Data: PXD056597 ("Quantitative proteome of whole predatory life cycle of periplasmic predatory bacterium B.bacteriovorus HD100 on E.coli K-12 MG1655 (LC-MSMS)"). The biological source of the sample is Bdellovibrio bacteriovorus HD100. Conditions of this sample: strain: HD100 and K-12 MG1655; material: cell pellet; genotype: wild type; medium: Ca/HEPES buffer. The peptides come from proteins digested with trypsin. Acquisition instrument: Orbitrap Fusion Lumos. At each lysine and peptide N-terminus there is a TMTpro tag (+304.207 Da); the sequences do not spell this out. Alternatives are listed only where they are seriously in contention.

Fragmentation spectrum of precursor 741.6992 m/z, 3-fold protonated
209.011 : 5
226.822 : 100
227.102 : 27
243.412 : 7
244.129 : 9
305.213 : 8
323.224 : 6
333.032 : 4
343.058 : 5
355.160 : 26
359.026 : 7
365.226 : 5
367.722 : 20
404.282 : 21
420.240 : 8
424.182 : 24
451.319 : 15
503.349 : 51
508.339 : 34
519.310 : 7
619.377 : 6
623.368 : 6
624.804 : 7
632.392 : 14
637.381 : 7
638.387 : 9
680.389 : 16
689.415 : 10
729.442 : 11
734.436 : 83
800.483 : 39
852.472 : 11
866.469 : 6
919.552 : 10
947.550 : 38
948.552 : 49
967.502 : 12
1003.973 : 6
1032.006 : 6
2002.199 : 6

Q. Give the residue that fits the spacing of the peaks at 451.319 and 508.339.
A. The residue mass of glycine (G) is 57.021, which matches the gap of 57.020.

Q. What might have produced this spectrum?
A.
* DVLGYDM[Oxidation]ENWGDGK, secure, 99%

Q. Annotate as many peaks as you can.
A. 305.213 -> tag ion, 420.240 -> b1, 451.319 -> y1, 508.339 -> y2, 519.310 -> b2, 623.368 -> y3, 632.392 -> b3, 680.389 -> y4, 689.415 -> b4, 852.472 -> b5, 866.469 -> y5, 967.502 -> b6

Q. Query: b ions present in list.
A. b1, b2, b3, b4, b5 and b6.

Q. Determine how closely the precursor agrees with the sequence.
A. Calculated m/z: 741.7010; error: -2.4 ppm.

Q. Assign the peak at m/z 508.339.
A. The identity of the m/z 508.339 peak is y2: the last 2 residues (GK), charge 1+.

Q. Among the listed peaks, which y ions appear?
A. y1, y2, y3, y4 and y5.